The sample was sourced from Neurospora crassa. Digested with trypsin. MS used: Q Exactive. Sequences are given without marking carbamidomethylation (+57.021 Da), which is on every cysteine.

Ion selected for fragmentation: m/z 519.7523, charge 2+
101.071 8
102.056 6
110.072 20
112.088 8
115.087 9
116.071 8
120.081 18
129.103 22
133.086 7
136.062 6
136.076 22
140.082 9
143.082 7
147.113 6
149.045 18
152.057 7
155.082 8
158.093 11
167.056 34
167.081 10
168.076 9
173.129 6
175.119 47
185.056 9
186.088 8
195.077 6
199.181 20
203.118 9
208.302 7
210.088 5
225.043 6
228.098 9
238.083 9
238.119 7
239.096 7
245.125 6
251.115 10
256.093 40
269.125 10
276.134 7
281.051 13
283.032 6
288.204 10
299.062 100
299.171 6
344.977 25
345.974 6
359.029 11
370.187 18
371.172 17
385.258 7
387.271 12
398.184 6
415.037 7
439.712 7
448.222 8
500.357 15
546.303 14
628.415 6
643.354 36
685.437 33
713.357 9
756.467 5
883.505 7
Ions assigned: 175.119 is y1; 288.204 is y2; 387.271 is y3; 500.357 is y4; 628.415 is y5; 685.437 is y6; 756.467 is y7; 283.032 is b2; 158.093 is y1-NH3; 185.056 is b2-H3PO4; 256.093 is b3-H3PO4; 299.171 is int GQL; 101.071 is imm(Q); 112.088 is imm(R-NH3)
Putative peptide: S(ph)DAGQLVLR
Confidence in the match: 99%
Calculated mass: 1037.4907 Da
Precursor mass error: -0.6 ppm
Cleavages seen: 7 of 8
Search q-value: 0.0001
Residues whose order the peaks leave open: S1-D2